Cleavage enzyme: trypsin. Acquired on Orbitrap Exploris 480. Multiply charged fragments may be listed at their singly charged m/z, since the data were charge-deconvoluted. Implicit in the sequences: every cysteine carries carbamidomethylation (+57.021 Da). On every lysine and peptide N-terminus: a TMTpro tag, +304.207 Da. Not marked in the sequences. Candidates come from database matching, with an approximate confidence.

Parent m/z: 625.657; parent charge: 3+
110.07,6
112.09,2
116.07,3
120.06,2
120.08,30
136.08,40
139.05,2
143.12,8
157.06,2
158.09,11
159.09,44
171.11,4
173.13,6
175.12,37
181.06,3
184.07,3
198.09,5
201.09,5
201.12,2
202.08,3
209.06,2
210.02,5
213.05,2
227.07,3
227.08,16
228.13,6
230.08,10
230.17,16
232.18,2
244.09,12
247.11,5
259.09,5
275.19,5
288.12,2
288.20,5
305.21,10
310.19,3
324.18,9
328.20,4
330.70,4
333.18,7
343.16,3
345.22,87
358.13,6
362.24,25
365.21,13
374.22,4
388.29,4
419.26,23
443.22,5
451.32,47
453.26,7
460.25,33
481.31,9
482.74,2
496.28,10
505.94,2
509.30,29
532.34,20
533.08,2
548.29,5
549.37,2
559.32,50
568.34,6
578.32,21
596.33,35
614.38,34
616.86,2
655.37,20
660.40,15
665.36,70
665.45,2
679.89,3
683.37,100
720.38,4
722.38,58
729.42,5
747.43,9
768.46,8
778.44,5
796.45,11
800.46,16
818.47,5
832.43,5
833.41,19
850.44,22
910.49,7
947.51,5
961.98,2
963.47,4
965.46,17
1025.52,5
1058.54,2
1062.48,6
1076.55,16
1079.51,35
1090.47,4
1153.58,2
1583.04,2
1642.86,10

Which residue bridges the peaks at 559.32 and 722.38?
The gap is 163.06, which matches tyrosine (Y), residue mass 163.06.

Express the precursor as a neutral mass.
1873.949 Da, which is the difference m/z − 1.00728 multiplied by 3.

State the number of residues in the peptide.
Its length is 14 residues.

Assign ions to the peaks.
112.09 imm(R-NH3), 120.08 imm(F), 136.08 imm(Y), 143.12 int. GL-CO, 158.09 y1-NH3, 171.11 int. GL, 173.13 int. SI-CO, 175.12 y1, 201.12 int. SI, 202.08 int. ND-CO, 228.13 int. IN, 230.08 int. ND, 244.09 int. DQ, 288.20 y2, 305.21 tag ion, 328.20 y3-NH3, 343.16 int. IND, 345.22 y3, 358.13 int. NDQ, 362.24 b1, 443.22 y4-NH3, 460.25 y4, 481.31 a2, 509.30 b2, 559.32 y5, 568.34 a3, 578.32 b3-H2O, 596.33 b3, 655.37 a4, 665.36 b4-H2O, 683.37 b4, 722.38 y6, 768.46 a5, 778.44 b5-H2O, 796.45 b5, 832.43 y7-H2O, 833.41 y7-NH3, 850.44 y7, 910.49 b6, 965.46 y8, 1025.52 b7, 1062.48 y9-NH3, 1079.51 y9, 1153.58 b8

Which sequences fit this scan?
GFSSINDQYVDGLR - almost certain, 99%

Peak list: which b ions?
b1, b2, b3, b4, b5, b6, b7 and b8.

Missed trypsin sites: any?
None.

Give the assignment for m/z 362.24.
m/z 362.24 is due to b1, that is, the first residue (G), charge 1+.

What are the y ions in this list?
y1, y2, y3, y4, y5, y6, y7, y8 and y9.